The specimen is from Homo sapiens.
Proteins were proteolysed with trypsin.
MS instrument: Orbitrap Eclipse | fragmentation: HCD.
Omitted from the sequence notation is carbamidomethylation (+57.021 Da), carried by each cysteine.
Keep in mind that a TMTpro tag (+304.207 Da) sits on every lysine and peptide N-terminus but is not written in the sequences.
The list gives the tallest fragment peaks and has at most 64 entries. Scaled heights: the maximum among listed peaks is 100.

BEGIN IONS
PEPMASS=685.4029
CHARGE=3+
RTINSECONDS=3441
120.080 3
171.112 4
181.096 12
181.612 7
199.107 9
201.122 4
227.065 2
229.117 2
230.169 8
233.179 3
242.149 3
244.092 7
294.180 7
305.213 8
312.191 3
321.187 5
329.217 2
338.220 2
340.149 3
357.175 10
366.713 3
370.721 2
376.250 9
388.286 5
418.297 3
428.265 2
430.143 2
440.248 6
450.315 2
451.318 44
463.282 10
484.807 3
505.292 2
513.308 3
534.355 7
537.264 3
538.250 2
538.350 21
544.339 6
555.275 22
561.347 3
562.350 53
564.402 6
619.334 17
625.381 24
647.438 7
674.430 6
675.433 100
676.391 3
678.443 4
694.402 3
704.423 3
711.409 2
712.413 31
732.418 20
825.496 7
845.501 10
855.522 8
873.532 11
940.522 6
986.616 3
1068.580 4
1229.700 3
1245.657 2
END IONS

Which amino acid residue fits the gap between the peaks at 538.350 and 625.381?
The observed gap, 87.031, agrees with the residue mass of serine (S), 87.032.

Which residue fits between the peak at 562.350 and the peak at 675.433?
Gap of 113.083 observed, consistent with residue mass 113.084 for leucine or isoleucine (L/I).

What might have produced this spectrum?
ASVIPTLQDLSSSK, 99%

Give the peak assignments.
171.112 -> internal PT-28 | 181.096 -> internal PT-18 | 199.107 -> internal PT | 201.122 -> internal LS | 229.117 -> internal DL | 242.149 -> internal LQ | 244.092 -> internal QD | 294.180 -> internal IPT-18 | 305.213 -> whole tag | 312.191 -> internal IPT | 357.175 -> internal LQD | 376.250 -> b1 | 440.248 -> internal PTLQ | 451.318 -> y1 | 463.282 -> b2 | 534.355 -> a3 | 538.350 -> y2 | 544.339 -> b3-18 | 555.275 -> internal PTLQD | 562.350 -> b3 | 625.381 -> y3 | 647.438 -> a4 | 675.433 -> b4 | 694.402 -> y4-18 | 712.413 -> y4 | 825.496 -> y5 | 855.522 -> b6-18 | 873.532 -> b6 | 940.522 -> y6 | 986.616 -> b7 | 1068.580 -> y7 | 1229.700 -> b9
Apparently also in the isolation window: AENLLLDGDMNIK (3+, m/z 685.38): 505.292 -> b2 | 564.402 -> y2 | 619.334 -> b3 | 678.443 -> y3 | 732.418 -> b4 | 845.501 -> b5 | 1245.657 -> b9